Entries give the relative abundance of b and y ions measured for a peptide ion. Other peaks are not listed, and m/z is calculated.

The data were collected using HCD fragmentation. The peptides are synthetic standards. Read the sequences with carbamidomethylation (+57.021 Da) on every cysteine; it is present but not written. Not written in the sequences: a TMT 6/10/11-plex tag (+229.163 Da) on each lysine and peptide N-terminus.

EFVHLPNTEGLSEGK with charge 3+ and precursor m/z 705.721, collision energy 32
325.190(1) <y4^2>;
359.213(5) <b1>;
371.708(74) <b4^2>;
376.276(9) <y1>;
428.250(18) <b5^2>;
433.297(44) <y2>;
476.776(2) <b6^2>;
506.281(13) <b2>;
525.287(1) <y8^2>;
533.798(14) <b7^2>;
562.340(31) <y3>;
605.350(63) <b3>;
630.835(37) <y10^2>;
648.843(15) <b9^2>;
649.372(91) <y4>;
677.354(30) <b10^2>;
687.377(8) <y11^2>;
733.896(10) <b11^2>;
742.409(100) <b4>;
762.456(18) <y5>;
777.412(4) <b12^2>;
819.477(56) <y6>;
841.933(3) <b13^2>;
855.493(80) <b5>;
948.520(21) <y7>;
1049.568(19) <y8>;
1066.588(2) <b7>;
1163.611(9) <y9>;
1260.663(26) <y10>

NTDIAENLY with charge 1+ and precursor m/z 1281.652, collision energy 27
344.213(12) <b1>;
445.261(11) <b2>;
560.288(100) <b3>;
673.372(70) <b4>;
744.409(63) <b5>;
873.452(81) <b6>;
987.494(95) <b7>;
1100.578(98) <b8>

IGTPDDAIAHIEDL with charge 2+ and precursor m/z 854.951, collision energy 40
132.102(4) <y1>;
247.129(5) <y2>;
343.254(39) <b1>;
400.276(26) <b2>;
441.240(4) <y8^2>;
501.323(80) <b3>;
610.827(3) <b10^2>;
626.314(5) <y5>;
697.352(1) <y6>;
713.403(23) <b5>;
810.436(5) <y7>;
828.430(100) <b6>;
881.473(3) <y8>;
899.467(98) <b7>;
1012.551(39) <b8>;
1083.588(45) <b9>

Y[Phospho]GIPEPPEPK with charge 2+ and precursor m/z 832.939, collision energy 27
376.276(3) <y1>;
473.200(7) <b1>;
473.328(71) <y2>;
530.221(5) <b2>;
602.371(2) <y3>;
643.305(72) <b3>;
699.424(4) <y4>;
740.358(3) <b4>;
796.477(100) <y5>;
869.401(87) <b5>;
925.519(1) <y6>;
966.453(2) <b6>;
1022.572(48) <y7>;
1192.549(35) <b8>;
1289.602(1) <b9>

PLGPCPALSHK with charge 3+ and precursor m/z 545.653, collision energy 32
257.171(47) <y2^2>;
300.687(41) <y3^2>;
357.229(18) <y4^2>;
376.276(52) <y1>;
392.748(3) <y5^2>;
440.307(18) <b2>;
441.274(32) <y6^2>;
497.328(51) <b3>;
513.335(63) <y2>;
569.816(4) <y8^2>;
594.381(2) <b4>;
598.326(10) <y9^2>;
600.367(100) <y3>;
630.342(4) <b10^2>;
713.451(34) <y4>;
754.412(79) <b5>;
784.488(8) <y5>;
881.541(19) <y6>;
922.502(38) <b7>;
1035.586(9) <b8>;
1041.571(1) <y7>;
1122.618(8) <b9>

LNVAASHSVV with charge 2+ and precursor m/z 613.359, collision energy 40
118.086(1) <y1>;
217.155(2) <y2>;
343.254(12) <b1>;
441.246(3) <y4>;
457.297(21) <b2>;
461.769(17) <b7^2>;
505.285(24) <b8^2>;
528.278(2) <y5>;
554.819(2) <b9^2>;
556.366(38) <b3>;
627.403(56) <b4>;
698.440(74) <b5>;
785.472(100) <b6>

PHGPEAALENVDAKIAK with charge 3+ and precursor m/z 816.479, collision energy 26
374.203(4) <b5^2>;
376.276(38) <y1>;
409.722(9) <b6^2>;
445.240(16) <b7^2>;
447.313(23) <y2>;
459.331(6) <y4^2>;
464.282(33) <b2>;
494.850(100) <y5^2>;
501.782(4) <b8^2>;
521.303(21) <b3>;
552.363(10) <y6^2>;
560.397(16) <y3>;
566.303(8) <b9^2>;
601.897(4) <y7^2>;
623.325(7) <b10^2>;
658.919(13) <y8^2>;
723.440(6) <y9^2>;
730.373(5) <b12^2>;
747.399(11) <b5>;
779.982(4) <y10^2>;
815.501(8) <y11^2>;
818.436(10) <b6>;
851.019(9) <y12^2>;
889.473(10) <b7>;
915.540(4) <y13^2>;
917.655(6) <y4>;
944.520(20) <b14^2>;
964.067(19) <y14^2>;
988.692(13) <y5>;
992.578(35) <y15^2>;
1001.062(9) <b15^2>;
1002.557(6) <b8>;
1036.581(9) <b16^2>;
1061.107(9) <y16^2>;
1103.719(13) <y6>;
1131.600(12) <b9>;
1245.642(5) <b10>;
1316.830(7) <y8>;
1344.711(5) <b11>;
1445.873(5) <y9>;
1459.738(27) <b12>

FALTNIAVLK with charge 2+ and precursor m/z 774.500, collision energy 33
376.276(100) <y1>;
377.239(73) <b1>;
448.276(85) <b2>;
489.360(84) <y2>;
561.360(72) <b3>;
588.428(42) <y3>;
659.465(78) <y4>;
662.407(36) <b4>;
772.549(24) <y5>;
776.450(51) <b5>;
886.592(23) <y6>;
889.534(40) <b6>;
960.572(33) <b7>;
987.640(34) <y7>;
1059.640(31) <b8>;
1100.724(21) <y8>;
1171.761(24) <y9>;
1172.724(23) <b9>

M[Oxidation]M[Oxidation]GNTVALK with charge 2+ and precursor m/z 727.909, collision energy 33
376.276(100) <y1>;
377.206(33) <b1>;
489.360(47) <y2>;
524.241(7) <b2>;
560.397(66) <y3>;
659.465(34) <y4>;
760.513(18) <y5>;
796.353(4) <b5>;
874.556(7) <y6>;
895.422(7) <b6>;
931.577(22) <y7>;
966.459(8) <b7>;
1078.613(6) <y8>;
1079.543(7) <b8>